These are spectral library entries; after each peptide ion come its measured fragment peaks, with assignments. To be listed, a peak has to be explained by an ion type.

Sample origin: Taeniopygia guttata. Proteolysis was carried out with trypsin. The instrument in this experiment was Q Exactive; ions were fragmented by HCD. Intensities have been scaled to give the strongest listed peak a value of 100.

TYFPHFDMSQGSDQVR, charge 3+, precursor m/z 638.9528
136.076/24 "Imm-Y" | 175.119/12 "y1" | 207.123/2 "internal PH-CO"
235.118/20 "internal PH" | 237.123/100 "a2" | 257.139/5 "internal HF-CO"
265.118/19 "b2" | 274.186/2 "y2" | 285.136/8 "internal HF"
382.186/6 "internal FPH" | 400.161/2 "internal HFD" | 402.247/15 "y3"
497.214/7 "internal PHFD" | 517.271/7 "y4" | 529.252/1 "internal FPHF"
604.303/6 "y5" | 628.254/2 "internal PHFDM" | 661.327/40 "y6"
703.808/4 "y12++" | 772.354/8 "y7-NH3" | 789.382/6 "y7"
793.360/1 "b6" | 876.415/7 "y8" | 908.398/2 "b7"
1007.448/5 "y9" | 1105.456/2 "y10-NH3" | 1108.455/2 "b9-H2O"
1122.477/8 "y10" | 1252.514/2 "y11-NH3" | 1269.537/10 "y11"
1406.616/2 "y12"
Confidence: 99%